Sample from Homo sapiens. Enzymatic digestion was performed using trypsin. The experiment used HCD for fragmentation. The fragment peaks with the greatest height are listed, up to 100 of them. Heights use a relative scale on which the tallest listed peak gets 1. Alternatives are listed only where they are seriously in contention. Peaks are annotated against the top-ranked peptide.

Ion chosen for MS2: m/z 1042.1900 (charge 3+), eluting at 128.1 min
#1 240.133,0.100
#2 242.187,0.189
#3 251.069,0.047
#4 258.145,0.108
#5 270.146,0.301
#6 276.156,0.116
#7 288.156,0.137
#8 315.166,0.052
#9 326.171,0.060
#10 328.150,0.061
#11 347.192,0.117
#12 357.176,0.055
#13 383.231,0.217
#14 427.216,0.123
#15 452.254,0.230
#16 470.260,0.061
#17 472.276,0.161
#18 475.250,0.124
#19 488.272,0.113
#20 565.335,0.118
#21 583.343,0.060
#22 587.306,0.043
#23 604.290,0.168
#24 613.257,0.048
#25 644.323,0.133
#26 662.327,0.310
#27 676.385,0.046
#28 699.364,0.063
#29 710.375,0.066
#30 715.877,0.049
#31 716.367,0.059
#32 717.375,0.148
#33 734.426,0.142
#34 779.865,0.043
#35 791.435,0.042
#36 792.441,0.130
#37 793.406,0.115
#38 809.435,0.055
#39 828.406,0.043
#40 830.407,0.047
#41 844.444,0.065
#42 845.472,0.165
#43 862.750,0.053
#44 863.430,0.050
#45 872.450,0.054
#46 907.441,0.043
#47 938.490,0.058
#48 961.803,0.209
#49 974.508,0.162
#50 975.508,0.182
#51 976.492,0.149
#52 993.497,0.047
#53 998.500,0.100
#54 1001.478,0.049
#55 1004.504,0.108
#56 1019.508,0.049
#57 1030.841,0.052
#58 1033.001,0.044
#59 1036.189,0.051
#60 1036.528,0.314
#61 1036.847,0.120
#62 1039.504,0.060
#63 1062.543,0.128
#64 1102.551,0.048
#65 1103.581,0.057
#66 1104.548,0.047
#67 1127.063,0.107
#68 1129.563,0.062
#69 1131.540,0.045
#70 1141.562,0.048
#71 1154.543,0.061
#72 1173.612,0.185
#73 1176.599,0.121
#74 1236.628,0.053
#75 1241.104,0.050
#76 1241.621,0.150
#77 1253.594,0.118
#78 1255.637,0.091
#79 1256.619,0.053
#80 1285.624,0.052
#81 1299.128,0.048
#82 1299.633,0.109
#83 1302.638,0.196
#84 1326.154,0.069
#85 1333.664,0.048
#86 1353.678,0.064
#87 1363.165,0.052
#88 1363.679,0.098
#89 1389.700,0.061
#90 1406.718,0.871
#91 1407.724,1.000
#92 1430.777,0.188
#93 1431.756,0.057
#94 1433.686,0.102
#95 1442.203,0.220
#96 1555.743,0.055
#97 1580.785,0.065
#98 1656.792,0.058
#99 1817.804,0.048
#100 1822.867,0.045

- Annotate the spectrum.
  y2 at 276.156, y3 at 347.192, y4 at 475.250, y5 at 604.290, y6 at 717.375, y7 at 845.472, y8 at 974.508, y10 at 1173.612, y10²⁺ at 587.306, y11 at 1302.638, y12 at 1430.777, y12²⁺ at 715.877, y17²⁺ at 998.500, y18²⁺ at 1062.543, y19²⁺ at 1127.063, y20²⁺ at 1176.599, y21²⁺ at 1241.104, y23²⁺ at 1363.165, y25²⁺ at 1442.203, b2 at 242.187, b6 at 644.323, b8 at 872.450, b9 at 1001.478, b10 at 1129.563, b17²⁺ at 976.492, b24²⁺ at 1389.700, y2-H2O at 258.145, y6-H2O at 699.364, y11-NH3 at 1285.624, y25-NH3²⁺ at 1433.686, b4-NH3 at 383.231, b20-H2O²⁺ at 1131.540, a8 at 844.444, p-H2O³⁺ at 1036.189, p-NH3³⁺ at 1036.528, y8 iso1 at 975.508

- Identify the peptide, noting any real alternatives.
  {"LKGTEDEVEKYSESVKEAQEKLEQAEK": "secure, 99%"}

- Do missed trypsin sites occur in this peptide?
  Total missed: 4 (after K2, K10, K16 and K21).